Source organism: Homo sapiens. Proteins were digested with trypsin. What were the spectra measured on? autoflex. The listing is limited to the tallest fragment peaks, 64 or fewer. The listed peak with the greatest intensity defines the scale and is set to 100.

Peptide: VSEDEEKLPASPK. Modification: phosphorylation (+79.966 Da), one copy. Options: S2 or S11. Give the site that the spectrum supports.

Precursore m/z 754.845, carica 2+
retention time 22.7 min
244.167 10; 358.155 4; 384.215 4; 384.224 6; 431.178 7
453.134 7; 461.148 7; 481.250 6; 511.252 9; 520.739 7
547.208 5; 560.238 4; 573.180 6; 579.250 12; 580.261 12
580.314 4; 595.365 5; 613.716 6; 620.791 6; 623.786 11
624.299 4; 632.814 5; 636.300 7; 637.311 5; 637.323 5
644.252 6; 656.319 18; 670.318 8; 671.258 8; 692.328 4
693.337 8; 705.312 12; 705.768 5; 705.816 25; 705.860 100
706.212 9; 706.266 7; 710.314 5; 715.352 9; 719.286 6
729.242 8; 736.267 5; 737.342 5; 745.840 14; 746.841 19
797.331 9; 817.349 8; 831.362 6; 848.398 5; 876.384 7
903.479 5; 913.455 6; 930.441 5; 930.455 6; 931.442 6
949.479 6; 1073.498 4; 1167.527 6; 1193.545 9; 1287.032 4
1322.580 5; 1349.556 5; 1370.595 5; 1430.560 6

Compatible with y5 at 579.250, b7 at 817.349 and y10 at 1193.545: S11. Not compatible: S2. Assigned site S11: VSEDEEKLPAS(ph)PK.

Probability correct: 0.99
Peaks accounted for:
244.167 y2
384.224 y4-H3PO4
431.178 b4
461.148 int SEDE
579.250 y5
632.814 b12-H3PO4^2
656.319 y12-H3PO4^2
671.258 b6-H2O
692.328 y6
705.312 y12^2
705.860 precursor-H3PO4^2
745.840 precursor-H2O^2
817.349 b7
930.441 b8
931.442 b8 13C
949.479 y8
1193.545 y10
1322.580 y11